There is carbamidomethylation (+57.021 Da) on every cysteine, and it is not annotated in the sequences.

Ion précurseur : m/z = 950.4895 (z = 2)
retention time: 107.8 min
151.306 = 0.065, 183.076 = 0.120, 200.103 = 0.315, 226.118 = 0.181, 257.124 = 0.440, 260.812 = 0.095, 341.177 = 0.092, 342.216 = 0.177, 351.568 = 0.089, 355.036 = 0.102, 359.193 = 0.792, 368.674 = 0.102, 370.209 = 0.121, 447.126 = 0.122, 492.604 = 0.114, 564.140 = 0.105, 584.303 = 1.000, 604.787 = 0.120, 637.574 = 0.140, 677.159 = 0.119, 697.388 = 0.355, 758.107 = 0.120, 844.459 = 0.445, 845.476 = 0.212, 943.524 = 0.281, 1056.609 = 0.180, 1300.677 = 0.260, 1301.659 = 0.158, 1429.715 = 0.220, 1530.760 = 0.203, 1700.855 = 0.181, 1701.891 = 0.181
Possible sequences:
- AQGLTEEDIVFLPQPDK [0.99]
Modified residues: none | Elemental formula: C85H134N20O29 | Mass error: +1.0 ppm | Explained intensity: 71% | Cleavages seen: 11 of 16 | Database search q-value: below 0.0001 | Order not shown by the fragments: A1-Q2, E7-D8, P13-Q14, P15-K17
Annotated peaks:
151.306 = 0.065 ?, 183.076 = 0.120 b2-NH3, 200.103 = 0.315 b2, 226.118 = 0.181 PQ internal, 257.124 = 0.440 b3, 260.812 = 0.095 ?, 341.177 = 0.092 ?, 342.216 = 0.177 a4, 351.568 = 0.089 ?, 355.036 = 0.102 ?, 359.193 = 0.792 y3, 368.674 = 0.102 ?, 370.209 = 0.121 b4, 447.126 = 0.122 ?, 492.604 = 0.114 ?, 564.140 = 0.105 ?, 584.303 = 1.000 y5, 604.787 = 0.120 ?, 637.574 = 0.140 ?, 677.159 = 0.119 ?, 697.388 = 0.355 y6, 758.107 = 0.120 ?, 844.459 = 0.445 y7, 845.476 = 0.212 ?, 943.524 = 0.281 y8, 1056.609 = 0.180 y9, 1300.677 = 0.260 y11, 1301.659 = 0.158 ?, 1429.715 = 0.220 y12, 1530.760 = 0.203 y13, 1700.855 = 0.181 ?, 1701.891 = 0.181 ?

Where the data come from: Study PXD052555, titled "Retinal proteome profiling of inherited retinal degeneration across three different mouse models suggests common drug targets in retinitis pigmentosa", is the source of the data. This sample is of Mus musculus origin. Conditions of this sample: material: retina; genotype: wild type; health: healthy; time: postnatal day 38; setting: dark rearing to postnatal day 28, then cyclic light rearing for 9 days; sex: female. Proteins were subjected to digestion with trypsin. Spectra were acquired by HCD fragmentation; the instrument was Q Exactive.